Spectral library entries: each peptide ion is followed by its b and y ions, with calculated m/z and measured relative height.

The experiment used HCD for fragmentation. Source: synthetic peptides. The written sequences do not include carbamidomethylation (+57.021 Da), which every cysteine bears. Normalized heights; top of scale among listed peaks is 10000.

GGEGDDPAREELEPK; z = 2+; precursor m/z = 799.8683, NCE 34
[115.050,300] <b2>; [147.113,2100] <y1>; [244.093,400] <b3>; [244.166,10000] <y2>; [373.208,100] <y3>;
[416.141,100] <b5>; [486.292,200] <y4>; [531.168,200] <b6>; [534.788,1600] <y9++>; [557.226,200] <b11++>;
[592.301,300] <y10++>; [678.326,200] <y12++>; [699.258,100] <b8>; [855.359,300] <b9>; [984.402,300] <b10>;
[1068.568,1400] <y9>; [1113.444,1801] <b11>; [1183.595,100] <y10>; [1226.528,900] <b12>; [1355.571,4399] <b13>

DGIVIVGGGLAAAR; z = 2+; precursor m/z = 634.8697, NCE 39
[173.056,400] <b2>; [175.119,1700] <y1>; [246.156,300] <y2>; [286.140,10000] <b3>; [317.193,300] <y3>;
[385.208,3799] <b4>; [388.230,500] <y4>; [498.292,500] <b5>; [501.314,200] <y5>; [558.336,400] <y6>;
[615.357,1200] <y7>; [672.379,6099] <y8>; [771.447,5200] <y9>; [884.531,3201] <y10>; [983.600,1100] <y11>

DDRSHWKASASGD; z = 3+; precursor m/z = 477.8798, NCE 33
[134.045,10000] <y1>; [191.066,7002] <y2>; [278.098,1000] <y3>; [306.130,800] <b5++>; [387.162,400] <b3>;
[399.170,800] <b6++>; [463.217,900] <b7++>; [474.194,500] <b4>; [498.736,1200] <b8++>; [542.252,1899] <b9++>;
[577.771,2200] <b10++>; [611.253,3701] <b5>; [621.286,2700] <b11++>; [635.299,600] <y7>; [649.797,2400] <b12++>;
[658.803,200] <y12++>; [797.333,2600] <b6>; [925.427,300] <b7>

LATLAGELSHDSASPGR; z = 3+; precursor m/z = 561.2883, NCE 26
[185.128,1899] <b2>; [286.176,1300] <b3>; [329.193,400] <y3>; [399.260,200] <b4>; [413.694,400] <y8++>;
[416.225,300] <y4>; [457.210,400] <y9++>; [470.297,200] <b5>; [487.262,200] <y5>; [513.752,600] <y10++>;
[574.294,500] <y6>; [578.273,400] <y11++>; [606.784,5498] <y12++>; [642.302,10000] <y13++>; [689.321,600] <y7>;
[698.844,2900] <y14++>; [749.368,5898] <y15++>; [754.373,200] <b16++>; [784.887,1899] <y16++>; [826.380,400] <y8>;
[913.412,500] <y9>; [1026.496,200] <y10>

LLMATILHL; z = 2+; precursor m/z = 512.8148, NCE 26
[132.102,100] <y1>; [227.175,5400] <b2>; [269.161,1801] <y2>; [358.216,500] <b3>; [382.245,800] <y3>;
[399.731,700] <y7++>; [429.253,200] <b4>; [447.267,100] <b8++>; [456.273,300] <y8++>; [495.329,300] <y4>;
[530.301,200] <b5>; [596.377,1801] <y5>; [667.414,3101] <y6>; [798.454,10000] <y7>; [911.538,1100] <y8>

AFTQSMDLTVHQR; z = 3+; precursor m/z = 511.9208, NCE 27
[175.119,1100] <y1>; [219.113,2900] <b2>; [220.622,900] <y3++>; [270.156,700] <y4++>; [303.178,1200] <y2>;
[320.160,600] <b3>; [320.680,600] <y5++>; [377.222,1400] <y6++>; [434.735,800] <y7++>; [440.236,3601] <y3>;
[448.219,500] <b4>; [500.256,3701] <y8++>; [535.251,600] <b5>; [539.305,1500] <y4>; [543.772,8198] <y9++>;
[607.801,3301] <y10++>; [640.353,3101] <y5>; [658.325,10000] <y11++>; [753.437,1400] <y6>; [868.464,2300] <y7>;
[999.504,900] <y8>; [1086.536,3201] <y9>